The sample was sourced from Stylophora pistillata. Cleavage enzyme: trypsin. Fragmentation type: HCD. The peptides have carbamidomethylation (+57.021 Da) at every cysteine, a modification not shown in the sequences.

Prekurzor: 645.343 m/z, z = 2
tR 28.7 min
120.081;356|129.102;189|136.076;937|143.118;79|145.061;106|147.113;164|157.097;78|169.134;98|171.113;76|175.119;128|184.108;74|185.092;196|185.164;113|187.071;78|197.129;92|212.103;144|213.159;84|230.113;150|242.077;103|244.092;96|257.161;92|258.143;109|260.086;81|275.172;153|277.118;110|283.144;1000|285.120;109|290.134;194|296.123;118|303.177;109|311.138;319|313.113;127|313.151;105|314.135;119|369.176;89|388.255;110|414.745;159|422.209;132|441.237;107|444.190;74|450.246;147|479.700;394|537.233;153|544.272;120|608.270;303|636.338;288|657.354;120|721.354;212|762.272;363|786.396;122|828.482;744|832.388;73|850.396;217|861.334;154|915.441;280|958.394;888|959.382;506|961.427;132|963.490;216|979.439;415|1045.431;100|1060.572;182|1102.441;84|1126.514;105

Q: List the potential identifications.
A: QTTMPTEIIQK, 99%

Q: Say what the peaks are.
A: 129.102 [y1-H2O], 147.113 [y1], 212.103 [b2-H2O], 230.113 [b2], 257.161 [y2-H2O], 258.143 [y2-NH3], 275.172 [y2], 313.151 [b3-H2O], 314.135 [b3-NH3], 388.255 [y3], 414.745 [y7^2+], 444.190 [b4-H2O], 636.338 [precursor-H2O^2+], 828.482 [y7], 1060.572 [y9]
Looks chimeric with: YFEELADM[Oxidation]QK (2+), giving 311.138 [b2], 422.209 [y3], 537.233 [y4], 608.270 [y5], 721.354 [y6], 850.396 [y7], 979.439 [y8], 1126.514 [y9]